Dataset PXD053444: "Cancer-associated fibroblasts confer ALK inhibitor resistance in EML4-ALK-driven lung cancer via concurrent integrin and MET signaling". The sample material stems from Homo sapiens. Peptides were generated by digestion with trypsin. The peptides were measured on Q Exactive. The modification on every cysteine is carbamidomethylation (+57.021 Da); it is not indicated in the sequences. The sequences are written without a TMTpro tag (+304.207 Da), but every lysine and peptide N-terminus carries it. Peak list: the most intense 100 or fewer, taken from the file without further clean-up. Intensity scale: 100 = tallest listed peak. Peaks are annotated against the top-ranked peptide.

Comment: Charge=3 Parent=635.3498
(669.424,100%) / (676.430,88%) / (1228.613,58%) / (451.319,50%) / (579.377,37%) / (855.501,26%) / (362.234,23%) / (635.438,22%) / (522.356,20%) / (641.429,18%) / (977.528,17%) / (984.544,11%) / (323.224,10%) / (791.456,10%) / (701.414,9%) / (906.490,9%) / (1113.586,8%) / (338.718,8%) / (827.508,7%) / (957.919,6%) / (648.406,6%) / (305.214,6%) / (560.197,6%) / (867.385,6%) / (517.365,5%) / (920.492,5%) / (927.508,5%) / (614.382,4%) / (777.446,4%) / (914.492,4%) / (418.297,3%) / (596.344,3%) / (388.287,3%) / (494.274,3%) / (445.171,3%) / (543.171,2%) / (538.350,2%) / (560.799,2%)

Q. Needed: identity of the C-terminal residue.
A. K, lysine.

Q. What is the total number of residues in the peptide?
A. 12 residues long.

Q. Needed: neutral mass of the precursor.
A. 1903.028 Da, where the mass equals 3 times (m/z − 1.00728).

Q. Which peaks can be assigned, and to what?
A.
mz,ion
669.424,b_4
676.430,y_4
1228.613,b_8
451.319,y_1
579.377,y_3
855.501,b_5
362.234,b_1
522.356,y_2
641.429,a_4
984.544,b_6
791.456,y_5
1113.586,b_7
338.718,y_4²⁺
827.508,a_5
305.214,tag ion
560.197,int. WEED
920.492,y_6
494.274,int. PPLW
445.171,int. WEE

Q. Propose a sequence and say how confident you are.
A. {"GPPLWEEDPGAK": 0.99}

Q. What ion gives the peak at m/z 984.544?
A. The peak at m/z 984.544 comes from b_6, that is, the first 6 residues (GPPLWE), charge 1+.

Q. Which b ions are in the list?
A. b1, b4, b5, b6, b7 and b8.

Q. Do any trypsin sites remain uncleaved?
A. No site was missed.

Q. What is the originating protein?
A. Protein disulfide-isomerase A5 (PDIA5, Q14554), residues 140 to 151.